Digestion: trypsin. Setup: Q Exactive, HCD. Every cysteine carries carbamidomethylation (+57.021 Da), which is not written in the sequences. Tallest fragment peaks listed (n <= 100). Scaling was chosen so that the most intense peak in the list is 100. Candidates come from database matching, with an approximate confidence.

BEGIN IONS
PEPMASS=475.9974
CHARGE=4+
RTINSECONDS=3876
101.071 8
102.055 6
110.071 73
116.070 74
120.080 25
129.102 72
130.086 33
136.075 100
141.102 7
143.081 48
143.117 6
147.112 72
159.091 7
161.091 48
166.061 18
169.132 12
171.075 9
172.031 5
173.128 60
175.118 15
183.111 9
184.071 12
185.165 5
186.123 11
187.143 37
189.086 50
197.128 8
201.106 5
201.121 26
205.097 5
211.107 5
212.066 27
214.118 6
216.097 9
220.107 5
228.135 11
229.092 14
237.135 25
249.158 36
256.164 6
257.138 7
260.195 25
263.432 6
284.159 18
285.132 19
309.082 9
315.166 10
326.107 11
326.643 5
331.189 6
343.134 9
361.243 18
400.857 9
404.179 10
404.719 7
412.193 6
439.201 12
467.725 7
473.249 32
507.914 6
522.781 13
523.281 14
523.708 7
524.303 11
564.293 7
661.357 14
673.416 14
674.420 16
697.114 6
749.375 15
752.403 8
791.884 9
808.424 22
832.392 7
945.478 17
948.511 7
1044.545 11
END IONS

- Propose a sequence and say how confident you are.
  STINNNNVVHFHYTLK
Match confidence: 0.99

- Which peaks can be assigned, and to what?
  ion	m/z
Y immonium	136.08
H immonium	110.07
y1	147.11
y1-H2O	129.10
b2	189.09
a2	161.09
y1-NH3	130.09
y7++	473.25
F immonium	120.08
internal VH	237.14
y2	260.20
y6	808.42
internal HF	285.13
b3-H2O	284.16
y3	361.24
y7	945.48
y5	661.36
internal NN	229.09
y8++ isotope	523.28
y8++	522.78
internal IN	228.14
internal NV-CO	186.12
y8	1044.55
y4	524.30
internal NNN	343.13
y13-NH3++	791.88
b2-H2O	171.08
y6++	404.72
internal HF-CO	257.14
internal NV	214.12
y5++	331.19

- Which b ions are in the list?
  b2.

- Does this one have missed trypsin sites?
  None.

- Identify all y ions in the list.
  y1, y2, y3, y4, y5, y6, y7 and y8.

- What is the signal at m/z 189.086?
  The m/z 189.086 peak is b2, meaning the first 2 residues (ST), charge 1+.